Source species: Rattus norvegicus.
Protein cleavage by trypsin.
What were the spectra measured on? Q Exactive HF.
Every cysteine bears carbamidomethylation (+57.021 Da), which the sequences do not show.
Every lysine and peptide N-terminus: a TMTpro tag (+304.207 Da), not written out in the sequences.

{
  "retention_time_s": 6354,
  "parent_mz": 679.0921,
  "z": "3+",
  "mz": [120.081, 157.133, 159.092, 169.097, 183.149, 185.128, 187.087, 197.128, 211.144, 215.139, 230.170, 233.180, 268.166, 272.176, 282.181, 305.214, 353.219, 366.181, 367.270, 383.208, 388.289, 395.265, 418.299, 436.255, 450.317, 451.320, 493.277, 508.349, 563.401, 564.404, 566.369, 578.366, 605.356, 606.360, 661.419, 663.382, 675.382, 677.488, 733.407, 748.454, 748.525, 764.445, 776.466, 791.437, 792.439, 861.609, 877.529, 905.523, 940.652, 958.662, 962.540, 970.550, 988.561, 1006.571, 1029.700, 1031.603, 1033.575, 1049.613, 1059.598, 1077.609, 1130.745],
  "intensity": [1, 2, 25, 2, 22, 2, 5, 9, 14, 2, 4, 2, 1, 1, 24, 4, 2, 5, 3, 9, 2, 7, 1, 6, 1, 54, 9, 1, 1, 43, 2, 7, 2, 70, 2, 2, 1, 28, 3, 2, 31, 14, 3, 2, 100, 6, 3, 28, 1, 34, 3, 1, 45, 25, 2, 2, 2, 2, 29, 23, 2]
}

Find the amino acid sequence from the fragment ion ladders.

A precursor at m/z 679.0921 with charge 3+ means a neutral mass of 2034.254 Da.

y ions in order from the C-terminus, measured from water plus a proton (19.018):
y1 451.320: +432.302 = K(+304.21)
y2 564.404: +113.084 = L/I
y3 677.488: +113.084 = L/I
y4 748.525: +71.037 = A
y5 861.609: +113.084 = L/I
y6 958.662: +97.053 = P
y7 1029.700: +71.038 = A
y8 1130.745: +101.045 = T
What remains between the final y ion and the whole peptide (MH+)? 904.52 = a gap of unknown composition

b series, read from the N-terminus, beginning at a proton (1.007):
b1 436.255: +435.248 = M with the terminal +304.21
b2 493.277: +57.022 = G
b3 606.360: +113.083 = L/I
b4 792.439: +186.079 = W
b5 905.523: +113.084 = L/I
b6 1006.571: +101.048 = T
b7 1077.609: +71.038 = A

For the matched peptide, MGLWITAPIALLK, the calculated mass is 2034.256 Da. The masses do not tell L from I, so that choice is not read from the ladders.

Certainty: confident
Assigned peaks:
- 157.13: int IA-CO
- 159.09: imm W
- 169.10: int AP
- 183.15: int PI-CO
- 185.13: int IA
- 197.13: int IT-H2O
- 211.14: int PI
- 215.14: int IT
- 282.18: int API
- 305.21: cleaved tag
- 353.22: int APIA
- 395.27: int PIAL
- 436.26: b1
- 451.32: y1
- 493.28: b2
- 508.35: int PIALL
- 564.40: y2
- 578.37: a3
- 606.36: b3
- 677.49: y3
- 748.53: y4
- 764.45: a4
- 792.44: b4
- 861.61: y5
- 877.53: a5
- 905.52: b5
- 958.66: y6
- 988.56: b6-H2O
- 1006.57: b6
- 1029.70: y7
- 1049.61: a7
- 1059.60: b7-H2O
- 1077.61: b7
- 1130.75: y8